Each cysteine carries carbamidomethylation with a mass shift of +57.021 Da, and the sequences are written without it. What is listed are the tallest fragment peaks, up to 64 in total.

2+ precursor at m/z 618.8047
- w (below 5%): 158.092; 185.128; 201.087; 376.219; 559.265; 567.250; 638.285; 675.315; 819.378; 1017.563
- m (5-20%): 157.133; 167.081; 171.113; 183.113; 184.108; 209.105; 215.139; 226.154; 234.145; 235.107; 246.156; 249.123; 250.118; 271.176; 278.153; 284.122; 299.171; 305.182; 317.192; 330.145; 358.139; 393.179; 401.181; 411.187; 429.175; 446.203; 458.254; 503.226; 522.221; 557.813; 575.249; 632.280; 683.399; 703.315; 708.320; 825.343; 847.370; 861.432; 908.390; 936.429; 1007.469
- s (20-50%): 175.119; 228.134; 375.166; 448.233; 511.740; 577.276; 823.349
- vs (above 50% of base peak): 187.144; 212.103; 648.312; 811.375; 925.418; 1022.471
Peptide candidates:
1) TIPNYAEMAAR 99%
Matched intensity: 64%; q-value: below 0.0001; Protein's organism: Ruegeria pomeroyi; Stretches of unproven order: T1-I2
Marked peaks: a2 at 187.144 | y9 at 1022.471 | int(PN) at 212.103 | y7 at 811.375 | y8 at 925.418 | y6 at 648.312 | y5 at 577.276 | y9 2+ at 511.740 | y4 at 448.233 | y1 at 175.119 | int(PNY) at 375.166 | int(PN-CO) at 184.108 | b2 at 215.139 | int(YA) at 235.107 | y3 at 317.192 | y8-NH3 at 908.390 | y9-NH3 2+ at 503.226 | int(PNYAE) at 575.249 | int(PNYA) at 446.203 | y2 at 246.156 | int(AE) at 201.087 | y5-H2O at 559.265 | y1-NH3 at 158.092

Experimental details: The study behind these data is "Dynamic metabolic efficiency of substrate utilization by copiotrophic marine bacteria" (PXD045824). Species in the dataset: Alteromonas macleodii and Ruegeria pomeroyi DSS-3. Experimental condition: strain: DSS-3; material: cells; medium: glucose + acetate. The proteins were cleaved with trypsin. Source instrument: Orbitrap Fusion.